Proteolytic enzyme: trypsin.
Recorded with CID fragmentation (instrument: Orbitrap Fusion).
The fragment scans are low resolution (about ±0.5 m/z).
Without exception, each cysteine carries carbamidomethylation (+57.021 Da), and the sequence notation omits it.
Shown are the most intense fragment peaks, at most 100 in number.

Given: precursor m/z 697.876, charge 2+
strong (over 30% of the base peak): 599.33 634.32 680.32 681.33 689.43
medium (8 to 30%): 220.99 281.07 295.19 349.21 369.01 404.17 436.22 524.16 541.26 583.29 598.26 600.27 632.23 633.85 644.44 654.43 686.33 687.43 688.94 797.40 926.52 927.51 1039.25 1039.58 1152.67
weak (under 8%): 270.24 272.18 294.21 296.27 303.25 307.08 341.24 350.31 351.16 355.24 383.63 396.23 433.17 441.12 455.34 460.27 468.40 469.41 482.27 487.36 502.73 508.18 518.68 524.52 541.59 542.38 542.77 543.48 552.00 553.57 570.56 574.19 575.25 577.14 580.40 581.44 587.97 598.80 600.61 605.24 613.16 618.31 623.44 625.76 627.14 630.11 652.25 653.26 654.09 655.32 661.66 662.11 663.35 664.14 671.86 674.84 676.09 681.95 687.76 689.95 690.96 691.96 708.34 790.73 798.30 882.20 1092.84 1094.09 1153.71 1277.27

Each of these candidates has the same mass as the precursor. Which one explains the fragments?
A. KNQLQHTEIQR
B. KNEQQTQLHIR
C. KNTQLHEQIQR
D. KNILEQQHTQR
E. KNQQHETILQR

The answer is D.

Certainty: very strong
Assigned peaks:
303.25: y2
404.17: y3
469.41: b4
524.16: y4-NH3
541.26: y4
580.40: b5-H2O
598.26: b5
634.32: y10 2+
652.25: y5-NH3
688.94: precursor-H2O 2+
708.34: b6-H2O
797.40: y6
798.30: y6 isotope
926.52: y7
927.51: y7 isotope
1039.58: y8
1152.67: y9